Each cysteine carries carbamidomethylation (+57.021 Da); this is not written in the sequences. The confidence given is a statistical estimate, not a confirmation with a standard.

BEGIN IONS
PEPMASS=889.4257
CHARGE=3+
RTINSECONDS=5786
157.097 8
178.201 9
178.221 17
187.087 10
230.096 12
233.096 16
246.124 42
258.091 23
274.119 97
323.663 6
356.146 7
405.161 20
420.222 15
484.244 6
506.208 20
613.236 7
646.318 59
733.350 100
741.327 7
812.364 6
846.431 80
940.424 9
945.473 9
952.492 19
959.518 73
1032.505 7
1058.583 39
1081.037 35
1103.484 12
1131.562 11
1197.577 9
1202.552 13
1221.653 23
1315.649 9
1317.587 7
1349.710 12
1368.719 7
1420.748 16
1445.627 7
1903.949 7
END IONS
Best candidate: SWMTPCPEEKAQYVLISPEASSR
Confidence: 99%
Modifications: only the fixed ones | Calculated monoisotopic mass: 2665.2516 Da | Explained intensity: 84% | Bond coverage: 14 of 22 | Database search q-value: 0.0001 | Measured neutral mass: 2665.255 Da
Fragment annotation: 230.096 (PC-CO internal), 233.096 (MT internal), 246.124 (a2), 258.091 (PC internal), 274.119 (b2), 323.663 (y6 2+), 356.146 (PEE internal), 405.161 (b3), 420.222 (y4), 484.244 (PEEK internal), 506.208 (b4), 646.318 (y6), 733.350 (y7), 741.327 (PCPEEK internal), 846.431 (y8), 952.492 (y17 2+), 959.518 (y9), 1032.505 (y18 2+), 1058.583 (y10), 1081.037 (y19 2+), 1131.562 (y20 2+), 1221.653 (y11), 1349.710 (y12), 1420.748 (y13), 1445.627 (b12)

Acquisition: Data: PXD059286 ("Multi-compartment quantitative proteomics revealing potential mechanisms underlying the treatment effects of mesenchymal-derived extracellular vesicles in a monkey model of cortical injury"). Sample species: Macaca mulatta. Recorded for this sample: material: depleted plasma; health: cortical injury of primary motor cortex; time: 14 days after injury (before second infusion). Protease: trypsin. Peptides were fragmented with HCD and the spectra were recorded on Orbitrap Fusion Lumos.